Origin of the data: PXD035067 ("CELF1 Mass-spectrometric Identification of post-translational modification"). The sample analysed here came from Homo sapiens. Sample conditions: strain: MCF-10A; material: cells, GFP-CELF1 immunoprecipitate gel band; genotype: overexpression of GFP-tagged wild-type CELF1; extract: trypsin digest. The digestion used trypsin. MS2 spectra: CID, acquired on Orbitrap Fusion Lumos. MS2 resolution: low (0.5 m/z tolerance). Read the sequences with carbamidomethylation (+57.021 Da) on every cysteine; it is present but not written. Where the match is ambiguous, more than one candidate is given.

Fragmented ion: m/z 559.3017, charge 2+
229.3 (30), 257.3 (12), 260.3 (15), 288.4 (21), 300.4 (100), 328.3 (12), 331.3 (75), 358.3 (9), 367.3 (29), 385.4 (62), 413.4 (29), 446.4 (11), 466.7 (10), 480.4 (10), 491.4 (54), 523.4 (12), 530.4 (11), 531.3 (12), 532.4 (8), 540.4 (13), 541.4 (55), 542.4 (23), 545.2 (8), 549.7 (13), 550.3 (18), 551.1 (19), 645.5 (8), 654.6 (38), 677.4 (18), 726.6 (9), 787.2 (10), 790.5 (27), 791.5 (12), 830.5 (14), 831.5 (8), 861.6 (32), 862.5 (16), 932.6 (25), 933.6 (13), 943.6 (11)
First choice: NAAALM(ox)ELLR
Conf.: very strong
Modifications: oxidation on M6 | Chemical formula: C47H84N14O15S | Calculated monoisotopic mass: 1116.5961 Da | Precursor mass error: -6.5 ppm | Explained intensity: 34% | Cleavages seen: 7 of 9 | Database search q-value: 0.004 | Protein match: Angiomotin (AMOT, Q4VCS5) | Position in protein: 656-665 | Observed mass: 1116.589 Da | Peptide ends: one end was not made by the enzyme
Fragment matches: {"y2": 288.4, "y4": 530.4, "y5": 677.4, "y6": 790.5, "y7": 861.6, "y8": 932.6, "b3": 257.3, "b4": 328.3, "b8": 830.5, "b9": 943.6, "a3": 229.3, "a5": 413.4, "parent-H2O++": 550.3, "y6 M+1": 791.5, "b8 M+1": 831.5, "y7 M+1": 862.5, "y8 M+1": 933.6}